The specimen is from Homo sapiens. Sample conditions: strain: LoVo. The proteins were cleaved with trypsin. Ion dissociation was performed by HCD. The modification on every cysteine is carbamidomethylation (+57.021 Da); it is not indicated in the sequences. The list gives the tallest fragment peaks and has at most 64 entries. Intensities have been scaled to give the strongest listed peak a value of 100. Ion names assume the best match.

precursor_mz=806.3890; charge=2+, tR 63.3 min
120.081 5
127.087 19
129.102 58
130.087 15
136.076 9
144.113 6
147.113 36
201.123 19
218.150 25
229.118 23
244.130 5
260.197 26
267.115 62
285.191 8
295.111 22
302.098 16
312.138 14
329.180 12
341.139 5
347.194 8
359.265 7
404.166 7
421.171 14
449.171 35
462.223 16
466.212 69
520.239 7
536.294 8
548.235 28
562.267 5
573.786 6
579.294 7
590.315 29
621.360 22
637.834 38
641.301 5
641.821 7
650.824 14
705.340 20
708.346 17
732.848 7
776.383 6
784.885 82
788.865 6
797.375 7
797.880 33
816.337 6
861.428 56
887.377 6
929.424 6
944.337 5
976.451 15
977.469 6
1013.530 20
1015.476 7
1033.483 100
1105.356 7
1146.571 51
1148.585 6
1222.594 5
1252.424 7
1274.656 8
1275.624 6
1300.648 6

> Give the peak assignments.
147.11 [y1]; 218.15 [y2]; 347.19 [y3]; 462.22 [y4]; 590.32 [y5]; 705.34 [y6]; 861.43 [y8]; 976.45 [y9]; 1033.48 [y10]; 1146.57 [y11]; 573.79 [y11(2+)]; 1274.66 [y12]; 637.83 [y12(2+)]; 466.21 [b3]; 579.29 [b4]; 129.10 [y1-H2O]; 130.09 [y1-NH3]; 201.12 [y2-NH3]; 329.18 [y3-H2O]; 1015.48 [y10-H2O]; 562.27 [b4-NH3]; 797.38 [parent-H2O(2+)]; 797.88 [parent-NH3(2+)]; 244.13 [int DK]; 136.08 [imm Y]

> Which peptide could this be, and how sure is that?
1. [+43.0058]-MYKLGDGVDKDEAK | very strong, 99%

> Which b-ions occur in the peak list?
b3 and b4.

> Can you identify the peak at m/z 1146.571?
The peak at m/z 1146.571 is the ion y11, which here means the last 11 residues (LGDGVDKDEAK), charge 1+.